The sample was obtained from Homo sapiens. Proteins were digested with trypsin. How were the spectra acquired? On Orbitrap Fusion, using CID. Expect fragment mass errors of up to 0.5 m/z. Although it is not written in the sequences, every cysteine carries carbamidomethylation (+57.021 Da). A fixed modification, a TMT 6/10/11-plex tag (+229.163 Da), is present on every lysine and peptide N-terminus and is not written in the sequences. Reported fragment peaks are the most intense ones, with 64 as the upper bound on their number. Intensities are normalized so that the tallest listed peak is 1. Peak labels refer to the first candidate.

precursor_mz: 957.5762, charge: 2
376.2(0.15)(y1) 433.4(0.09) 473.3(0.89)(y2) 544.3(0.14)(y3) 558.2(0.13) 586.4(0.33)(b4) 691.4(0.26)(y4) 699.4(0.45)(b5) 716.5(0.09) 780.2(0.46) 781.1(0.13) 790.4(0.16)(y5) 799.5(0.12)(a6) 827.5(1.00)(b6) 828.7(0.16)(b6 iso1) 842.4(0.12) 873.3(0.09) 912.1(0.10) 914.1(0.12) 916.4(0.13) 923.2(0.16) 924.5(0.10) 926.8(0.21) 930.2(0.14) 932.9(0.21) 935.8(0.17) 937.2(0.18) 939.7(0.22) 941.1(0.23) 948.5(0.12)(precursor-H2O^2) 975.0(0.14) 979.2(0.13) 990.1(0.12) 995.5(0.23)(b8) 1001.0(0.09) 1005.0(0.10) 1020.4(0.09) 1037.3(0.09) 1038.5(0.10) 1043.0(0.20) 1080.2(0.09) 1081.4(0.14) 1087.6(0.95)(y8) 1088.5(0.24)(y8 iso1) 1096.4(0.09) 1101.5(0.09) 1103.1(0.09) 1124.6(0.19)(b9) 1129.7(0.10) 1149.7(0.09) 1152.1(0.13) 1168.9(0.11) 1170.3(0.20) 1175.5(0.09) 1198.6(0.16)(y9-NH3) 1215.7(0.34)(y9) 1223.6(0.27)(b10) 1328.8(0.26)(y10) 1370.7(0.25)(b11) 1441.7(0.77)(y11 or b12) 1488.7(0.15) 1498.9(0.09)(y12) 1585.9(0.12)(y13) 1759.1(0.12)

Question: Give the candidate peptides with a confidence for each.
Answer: VSGLIQPAEVFAPK 0.99

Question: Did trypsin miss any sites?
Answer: None were missed.

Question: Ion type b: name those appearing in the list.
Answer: b4, b5, b6, b8, b9, b10 and b11.

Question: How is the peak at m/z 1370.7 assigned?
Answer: The m/z 1370.7 peak is b11, meaning the first 11 residues (VSGLIQPAEVF), charge 1+.